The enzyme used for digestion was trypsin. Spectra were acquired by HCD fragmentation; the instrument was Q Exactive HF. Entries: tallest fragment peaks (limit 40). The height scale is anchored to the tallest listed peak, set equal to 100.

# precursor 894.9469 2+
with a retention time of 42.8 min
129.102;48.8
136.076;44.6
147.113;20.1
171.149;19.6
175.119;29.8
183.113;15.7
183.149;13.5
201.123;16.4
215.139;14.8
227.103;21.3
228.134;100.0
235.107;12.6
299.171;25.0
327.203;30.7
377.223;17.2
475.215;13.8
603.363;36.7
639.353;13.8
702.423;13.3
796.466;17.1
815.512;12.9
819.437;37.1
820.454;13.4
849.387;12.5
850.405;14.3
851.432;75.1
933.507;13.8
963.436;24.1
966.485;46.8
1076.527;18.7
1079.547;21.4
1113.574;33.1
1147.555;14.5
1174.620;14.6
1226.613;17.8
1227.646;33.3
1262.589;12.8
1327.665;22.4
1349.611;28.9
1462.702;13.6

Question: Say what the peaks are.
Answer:
175.12  y1 +R
849.39  y7
963.44  y8 +N
1076.53  y9 +L
1147.56  y10 +A
1262.59  y11 +D
1349.61  y12 +S
1462.70  y13 +L
228.13  b2 +IN
327.20  b3 +V
299.17  int. ALN

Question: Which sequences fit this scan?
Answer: INVLSDALNSIC[Carbamidomethyl]NAER - 99%

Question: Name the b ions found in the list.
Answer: b2 and b3.

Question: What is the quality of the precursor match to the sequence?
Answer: By calculation the m/z is 894.9491, which means an error of -2.4 ppm.

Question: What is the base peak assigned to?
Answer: m/z 228.134: b2, the first 2 residues (IN), charge 1+.

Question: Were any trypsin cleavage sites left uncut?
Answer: None were missed.